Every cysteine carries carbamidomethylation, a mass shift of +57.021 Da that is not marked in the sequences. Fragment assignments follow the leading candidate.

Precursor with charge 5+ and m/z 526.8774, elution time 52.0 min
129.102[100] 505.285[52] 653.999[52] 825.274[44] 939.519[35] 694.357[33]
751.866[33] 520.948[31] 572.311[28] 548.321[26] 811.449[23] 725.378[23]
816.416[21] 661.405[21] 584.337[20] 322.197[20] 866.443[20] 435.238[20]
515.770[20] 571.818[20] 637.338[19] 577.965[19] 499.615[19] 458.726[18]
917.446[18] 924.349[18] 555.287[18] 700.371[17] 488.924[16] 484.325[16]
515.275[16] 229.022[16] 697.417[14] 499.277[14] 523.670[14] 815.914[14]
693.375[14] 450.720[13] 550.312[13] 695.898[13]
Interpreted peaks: 653.999 y17 3+, 694.357 y12 2+, 751.866 y13 2+, 572.311 b5, 816.416 y14 2+ 13C, 866.443 y15 2+, 571.818 y10 2+, 637.338 y11 2+, 577.965 y15 3+, 555.287 b5-NH3, 815.914 y14 2+
Peptide: KRETGVDLTKDNMALQRVREAAE (good)
Modifications: none | Molecular formula: C108H188N36O38S | Calculated monoisotopic mass: 2629.3606 Da | Bonds covered: 8 of 22 | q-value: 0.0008 | Protein: Stress-70 protein, mitochondrial (HSPA9, P38646) | Species: Homo sapiens | Precursor neutral mass: 2629.351 Da | Order taken from the database: K1-G5, D7-L8, A14-E23
Probably co-isolated: KNRETASELLM[+15.9949]RL (3+), giving 435.238 y3, 548.321 y4, 661.405 y5, 700.371 b6

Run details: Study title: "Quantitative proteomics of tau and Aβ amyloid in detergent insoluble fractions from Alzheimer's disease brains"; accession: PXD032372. The origin of the sample is Homo sapiens. Experimental condition: material: frontal cortex; clinical group: Alzheimer's disease. The peptides result from digestion with Lys-N. Instrument: Orbitrap Eclipse, HCD.